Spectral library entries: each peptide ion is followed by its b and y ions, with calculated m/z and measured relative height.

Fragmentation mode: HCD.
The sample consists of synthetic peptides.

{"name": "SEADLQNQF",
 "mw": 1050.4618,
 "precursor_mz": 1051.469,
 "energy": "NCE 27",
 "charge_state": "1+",
 "mz": [217.082, 288.119, 294.145, 403.146, 408.188, 516.230, 536.246, 644.289, 649.330, 758.332, 764.357, 835.394, 886.390],
 "y": [32, 21, 19, 99, 43, 100, 53, 88, 15, 66, 6, 12, 81],
 "ion": ["b2", "b3", "y2", "b4", "y3", "b5", "y4", "b6", "y5", "b7", "y6", "y7", "b8"]}

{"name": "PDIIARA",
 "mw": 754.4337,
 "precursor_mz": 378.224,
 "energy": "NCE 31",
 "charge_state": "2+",
 "mz": [213.087, 246.156, 317.193, 430.277, 543.361, 658.388],
 "y": [50, 6, 17, 41, 68, 100],
 "ion": ["b2", "y2", "y3", "y4", "y5", "y6"]}

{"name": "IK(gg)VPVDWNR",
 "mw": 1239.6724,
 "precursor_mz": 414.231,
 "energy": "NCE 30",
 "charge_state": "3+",
 "mz": [175.119, 238.124, 276.679, 289.162, 295.638, 356.229, 393.698, 455.298, 475.241, 552.350, 590.268, 651.419, 689.337, 786.389],
 "y": [16, 1, 6, 17, 1, 11, 4, 47, 59, 10, 100, 3, 10, 12],
 "ion": ["y1", "y3²⁺", "b4²⁺", "y2", "y4²⁺", "b2", "y6²⁺", "b3", "y3", "b4", "y4", "b5", "y5", "y6"]}

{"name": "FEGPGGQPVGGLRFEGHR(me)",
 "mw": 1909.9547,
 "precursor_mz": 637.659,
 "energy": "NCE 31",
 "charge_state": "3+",
 "mz": [189.135, 277.118, 334.140, 521.781, 571.315, 619.841, 673.294, 683.871, 712.381, 740.892, 789.418, 817.929, 882.450],
 "y": [8, 15, 5, 6, 4, 100, 1, 10, 22, 41, 28, 73, 7],
 "ion": ["y1", "b2", "b3", "y9²⁺", "y10²⁺", "y11²⁺", "b7", "y12²⁺", "y13²⁺", "y14²⁺", "y15²⁺", "y16²⁺", "y17²⁺"]}

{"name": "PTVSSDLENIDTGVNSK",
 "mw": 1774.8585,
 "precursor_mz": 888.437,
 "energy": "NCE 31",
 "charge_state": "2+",
 "mz": [147.113, 199.108, 234.145, 298.176, 348.188, 385.208, 447.256, 504.278, 587.267, 605.325, 700.351, 720.352, 829.394, 833.436, 943.437, 947.479, 1056.521, 1076.522, 1189.606, 1304.633, 1329.617, 1391.665, 1428.685, 1478.697, 1577.765, 1678.813],
 "y": [13, 100, 29, 33, 74, 27, 11, 54, 39, 99, 6, 84, 12, 28, 11, 51, 10, 45, 34, 24, 2, 29, 4, 54, 18, 9],
 "ion": ["y1", "b2", "y2", "b3", "y3", "b4", "y4", "y5", "b6", "y6", "b7", "y7", "b8", "y8", "b9", "y9", "b10", "y10", "y11", "y12", "b13", "y13", "b14", "y14", "y15", "y16"]}

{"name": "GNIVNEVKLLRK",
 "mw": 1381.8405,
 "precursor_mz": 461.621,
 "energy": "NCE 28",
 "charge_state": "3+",
 "mz": [147.113, 172.072, 285.156, 303.214, 329.242, 378.776, 416.298, 443.298, 500.319, 529.382, 549.853, 606.395, 657.477, 756.545, 885.588, 999.631],
 "y": [1, 32, 7, 2, 2, 6, 3, 4, 91, 7, 100, 46, 6, 3, 1, 2],
 "ion": ["y1", "b2", "b3", "y2", "y5²⁺", "y6²⁺", "y3", "y7²⁺", "y8²⁺", "y4", "y9²⁺", "y10²⁺", "y5", "y6", "y7", "y8"]}